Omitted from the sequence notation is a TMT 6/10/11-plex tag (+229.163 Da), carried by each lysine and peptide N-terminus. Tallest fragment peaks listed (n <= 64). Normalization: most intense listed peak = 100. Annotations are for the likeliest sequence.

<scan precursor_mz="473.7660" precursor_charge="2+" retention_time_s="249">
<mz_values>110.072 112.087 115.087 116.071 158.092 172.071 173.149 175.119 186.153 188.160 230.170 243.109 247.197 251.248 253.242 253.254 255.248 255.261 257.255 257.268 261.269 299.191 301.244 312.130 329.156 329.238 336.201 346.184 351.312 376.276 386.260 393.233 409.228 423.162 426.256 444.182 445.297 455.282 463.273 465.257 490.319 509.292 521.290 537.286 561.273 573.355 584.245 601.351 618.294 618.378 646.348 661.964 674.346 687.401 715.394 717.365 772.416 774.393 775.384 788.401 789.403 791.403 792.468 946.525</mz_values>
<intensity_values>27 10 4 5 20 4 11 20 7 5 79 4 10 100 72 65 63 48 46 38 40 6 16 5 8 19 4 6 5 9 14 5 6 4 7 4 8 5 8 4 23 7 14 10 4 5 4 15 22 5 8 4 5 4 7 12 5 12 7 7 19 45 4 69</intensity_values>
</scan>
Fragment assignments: 175.12 y1 +R; 346.18 y3 +NG; 561.27 y5 +SQ; 618.29 y6 +G; 329.24 b1 +V; 386.26 b2 +G; 601.35 b4 +SQ; 715.39 b5 +N; 772.42 b6 +G; 158.09 y1-NH3; 329.16 y3-NH3; 455.28 b3-H2O; 301.24 a1; 445.30 a3; 573.36 a4; 687.40 a5; 465.26 prec-NH3++; 946.53 prec; 112.09 imm. R-NH3; 230.17 intact tag
Peptide candidates:
- VGSQNGR | very strong
Elemental formula: C35[13C]4H68N13[15N]O13; Intensity explained: 30%; Bonds covered: 5 of 6; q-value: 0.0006; Precursor neutral mass: 945.517 Da; Order taken from the database: S3-Q4

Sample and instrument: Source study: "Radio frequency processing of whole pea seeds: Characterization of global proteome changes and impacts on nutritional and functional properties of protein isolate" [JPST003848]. This sample is of Lathyrus oleraceus subsp. oleraceus origin. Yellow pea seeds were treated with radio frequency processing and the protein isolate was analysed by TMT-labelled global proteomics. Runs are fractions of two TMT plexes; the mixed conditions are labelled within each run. Proteolysis was carried out with trypsin. Recorded on Q Exactive.